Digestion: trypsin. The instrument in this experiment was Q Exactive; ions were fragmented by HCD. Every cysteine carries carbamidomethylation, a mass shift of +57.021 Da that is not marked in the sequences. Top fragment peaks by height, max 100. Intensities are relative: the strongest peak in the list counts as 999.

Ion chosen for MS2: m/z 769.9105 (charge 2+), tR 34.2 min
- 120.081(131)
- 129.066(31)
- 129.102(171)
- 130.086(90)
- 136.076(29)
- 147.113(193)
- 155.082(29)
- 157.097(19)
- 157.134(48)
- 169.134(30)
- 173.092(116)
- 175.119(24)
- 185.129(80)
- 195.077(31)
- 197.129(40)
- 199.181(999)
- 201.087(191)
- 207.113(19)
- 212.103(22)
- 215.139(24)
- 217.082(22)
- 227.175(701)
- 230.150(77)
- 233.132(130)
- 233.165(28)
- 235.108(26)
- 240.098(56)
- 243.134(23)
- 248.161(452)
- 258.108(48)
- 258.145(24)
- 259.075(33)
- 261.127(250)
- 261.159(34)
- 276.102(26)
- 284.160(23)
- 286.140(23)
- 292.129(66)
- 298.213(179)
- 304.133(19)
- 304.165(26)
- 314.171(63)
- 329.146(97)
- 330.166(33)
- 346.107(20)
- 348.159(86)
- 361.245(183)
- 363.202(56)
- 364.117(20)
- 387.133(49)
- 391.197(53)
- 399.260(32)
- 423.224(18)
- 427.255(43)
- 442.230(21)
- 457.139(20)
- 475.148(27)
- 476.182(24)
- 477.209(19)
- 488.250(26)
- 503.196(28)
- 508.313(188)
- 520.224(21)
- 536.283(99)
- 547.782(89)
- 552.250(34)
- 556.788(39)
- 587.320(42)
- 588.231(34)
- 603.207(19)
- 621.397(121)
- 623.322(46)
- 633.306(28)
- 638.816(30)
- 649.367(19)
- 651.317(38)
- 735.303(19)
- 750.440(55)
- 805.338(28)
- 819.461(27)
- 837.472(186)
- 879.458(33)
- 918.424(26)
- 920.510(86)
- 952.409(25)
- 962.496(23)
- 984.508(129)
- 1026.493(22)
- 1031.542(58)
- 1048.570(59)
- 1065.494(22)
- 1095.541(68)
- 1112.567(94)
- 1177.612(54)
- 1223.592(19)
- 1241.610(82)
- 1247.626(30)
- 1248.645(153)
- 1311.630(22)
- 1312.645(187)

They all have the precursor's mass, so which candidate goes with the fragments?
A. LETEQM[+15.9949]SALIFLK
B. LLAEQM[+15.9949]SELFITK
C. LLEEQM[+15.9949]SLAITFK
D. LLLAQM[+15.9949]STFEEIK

B - LLAEQM[+15.9949]SELFITK. Matching b and y ions: 2 for A, 16 for B, 4 for C and 3 for D.

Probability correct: 0.99
Identified fragments:
ion	m/z
a2	199.18
b2	227.18
y2	248.16
y1	147.11
internal AE	201.09
y4	508.31
y11	1312.65
y7	837.47
y3	361.25
b3	298.21
y1-H2O	129.10
y11-CH4SO	1248.65
imm. F	120.08
y8	984.51
y5	621.40
internal AE-CO	173.09
internal AEQ	329.15
y9	1112.57
y1-NH3	130.09
y9-H2O^2	547.78
y8-CH4SO	920.51
y10	1241.61
internal LA	185.13
y2-H2O	230.15
y9-NH3	1095.54
internal LAE	314.17
y9-CH4SO	1048.57
internal EQ-H2O	240.10
y6	750.44
y10-CH4SO	1177.61
internal EQ	258.11
internal LA-CO	157.13
b4	427.26
internal IT-H2O	197.13
y9^2	556.79
internal LF	261.16
internal SEL	330.17
a4	399.26
internal LF-CO	233.17
y7-H2O	819.46
internal QM[+15.9949]	276.10
b8	918.42
internal AEQM[+15.9949]	476.18
internal IT	215.14
internal EL	243.13
internal SE	217.08
internal LAEQ	442.23
internal M[+15.9949]SE	364.12
internal M[+15.9949]SE-H2O	346.11
y10-H2O	1223.59